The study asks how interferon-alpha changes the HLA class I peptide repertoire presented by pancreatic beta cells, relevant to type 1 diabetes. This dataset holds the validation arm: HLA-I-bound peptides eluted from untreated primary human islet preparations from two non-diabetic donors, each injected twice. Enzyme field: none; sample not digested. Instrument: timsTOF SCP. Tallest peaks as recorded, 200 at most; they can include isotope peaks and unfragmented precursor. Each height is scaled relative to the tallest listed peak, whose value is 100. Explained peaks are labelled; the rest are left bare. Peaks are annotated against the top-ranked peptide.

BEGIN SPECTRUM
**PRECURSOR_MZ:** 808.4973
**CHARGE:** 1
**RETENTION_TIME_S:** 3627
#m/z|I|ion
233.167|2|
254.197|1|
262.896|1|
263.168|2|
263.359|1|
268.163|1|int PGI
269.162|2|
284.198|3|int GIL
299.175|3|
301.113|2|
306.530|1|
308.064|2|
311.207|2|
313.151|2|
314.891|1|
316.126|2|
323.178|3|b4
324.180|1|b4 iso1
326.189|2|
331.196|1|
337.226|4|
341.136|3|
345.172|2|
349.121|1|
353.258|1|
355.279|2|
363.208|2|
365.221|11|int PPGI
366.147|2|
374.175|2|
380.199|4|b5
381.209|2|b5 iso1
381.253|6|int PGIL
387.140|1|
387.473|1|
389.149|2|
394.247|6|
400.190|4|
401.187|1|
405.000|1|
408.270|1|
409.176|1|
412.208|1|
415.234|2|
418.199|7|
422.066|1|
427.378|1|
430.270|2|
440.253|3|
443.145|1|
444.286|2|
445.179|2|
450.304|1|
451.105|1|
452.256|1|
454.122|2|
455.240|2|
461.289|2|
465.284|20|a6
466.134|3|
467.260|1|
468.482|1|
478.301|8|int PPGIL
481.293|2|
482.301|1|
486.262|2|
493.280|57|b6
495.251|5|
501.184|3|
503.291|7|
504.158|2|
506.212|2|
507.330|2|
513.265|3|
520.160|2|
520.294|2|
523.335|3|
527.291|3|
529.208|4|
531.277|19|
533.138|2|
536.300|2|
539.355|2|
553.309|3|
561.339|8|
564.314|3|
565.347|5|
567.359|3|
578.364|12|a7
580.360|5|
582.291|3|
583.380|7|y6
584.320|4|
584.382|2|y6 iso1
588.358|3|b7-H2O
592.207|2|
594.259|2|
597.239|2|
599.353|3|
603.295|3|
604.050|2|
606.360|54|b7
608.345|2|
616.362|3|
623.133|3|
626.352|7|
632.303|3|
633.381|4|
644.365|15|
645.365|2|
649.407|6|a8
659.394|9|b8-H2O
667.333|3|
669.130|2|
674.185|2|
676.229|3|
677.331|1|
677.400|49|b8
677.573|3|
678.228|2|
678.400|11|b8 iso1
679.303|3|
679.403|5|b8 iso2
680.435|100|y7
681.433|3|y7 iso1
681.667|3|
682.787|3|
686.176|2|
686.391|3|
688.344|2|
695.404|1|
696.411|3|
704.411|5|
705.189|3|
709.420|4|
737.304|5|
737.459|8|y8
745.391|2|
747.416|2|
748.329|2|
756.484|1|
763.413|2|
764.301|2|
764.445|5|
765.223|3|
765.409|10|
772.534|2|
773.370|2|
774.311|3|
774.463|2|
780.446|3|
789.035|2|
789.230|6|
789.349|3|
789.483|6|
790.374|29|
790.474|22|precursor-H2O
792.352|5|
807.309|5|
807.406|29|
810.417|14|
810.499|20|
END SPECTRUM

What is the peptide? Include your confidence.
AGPPGILAL
P(correct): 99%
Close rivals: none

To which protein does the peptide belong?
Myosin-9 (MYH9, P35579), residues 519 to 527.